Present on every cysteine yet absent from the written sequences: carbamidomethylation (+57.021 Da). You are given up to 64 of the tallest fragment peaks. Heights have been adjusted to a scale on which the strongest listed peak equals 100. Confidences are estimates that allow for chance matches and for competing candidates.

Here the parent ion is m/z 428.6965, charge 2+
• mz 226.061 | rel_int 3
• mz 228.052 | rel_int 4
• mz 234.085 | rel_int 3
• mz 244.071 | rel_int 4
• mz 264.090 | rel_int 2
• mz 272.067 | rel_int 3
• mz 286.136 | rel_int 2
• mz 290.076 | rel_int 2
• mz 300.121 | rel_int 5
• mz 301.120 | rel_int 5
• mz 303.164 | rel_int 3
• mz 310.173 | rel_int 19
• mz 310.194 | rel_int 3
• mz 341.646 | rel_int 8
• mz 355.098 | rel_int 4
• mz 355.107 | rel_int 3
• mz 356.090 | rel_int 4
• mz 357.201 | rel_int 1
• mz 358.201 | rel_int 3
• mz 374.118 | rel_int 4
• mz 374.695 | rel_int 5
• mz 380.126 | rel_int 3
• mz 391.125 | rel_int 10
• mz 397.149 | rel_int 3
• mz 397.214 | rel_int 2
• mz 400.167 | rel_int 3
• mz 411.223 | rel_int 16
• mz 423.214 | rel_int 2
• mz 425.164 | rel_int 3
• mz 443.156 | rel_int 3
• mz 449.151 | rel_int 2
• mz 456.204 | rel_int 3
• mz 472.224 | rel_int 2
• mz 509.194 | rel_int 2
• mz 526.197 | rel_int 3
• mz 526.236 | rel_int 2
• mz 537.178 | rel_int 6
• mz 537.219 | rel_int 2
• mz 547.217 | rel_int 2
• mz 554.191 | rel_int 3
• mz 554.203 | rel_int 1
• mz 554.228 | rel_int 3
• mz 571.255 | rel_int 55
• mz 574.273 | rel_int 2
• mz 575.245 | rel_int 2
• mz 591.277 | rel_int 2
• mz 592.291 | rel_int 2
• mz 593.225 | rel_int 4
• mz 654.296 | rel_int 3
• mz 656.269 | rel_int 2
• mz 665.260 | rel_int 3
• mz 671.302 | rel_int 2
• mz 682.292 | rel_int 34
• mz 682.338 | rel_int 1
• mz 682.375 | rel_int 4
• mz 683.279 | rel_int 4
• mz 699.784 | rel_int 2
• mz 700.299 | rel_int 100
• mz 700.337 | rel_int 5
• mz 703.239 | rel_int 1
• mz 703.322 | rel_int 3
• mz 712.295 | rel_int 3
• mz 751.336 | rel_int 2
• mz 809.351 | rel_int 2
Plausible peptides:
1. GVECTYK (near certain)
Modifications: only the fixed ones | Theoretical neutral mass: 855.3797 Da | Error: -1.4 ppm | Protein: Mucin-5AC (MUC5AC, P98088) | Protein's organism: Homo sapiens | Neutral mass: 855.378 Da | Residues the ladder does not order: G1-V2, Y6-K7
Matched peaks:
310.173  y2
411.223  y3
571.255  y4
700.299  y5
286.136  b3
547.217  b5
554.228  y4-17
682.292  y5-18
683.279  y5-17
341.646  y5-18^2
391.125  int(ECT)
554.191  int(ECTY)

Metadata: Species listed for the study: Homo sapiens and Sus scrofa domesticus. Proteins were cut into peptides with trypsin. Data acquired on Bruker Daltonics timsTOF series.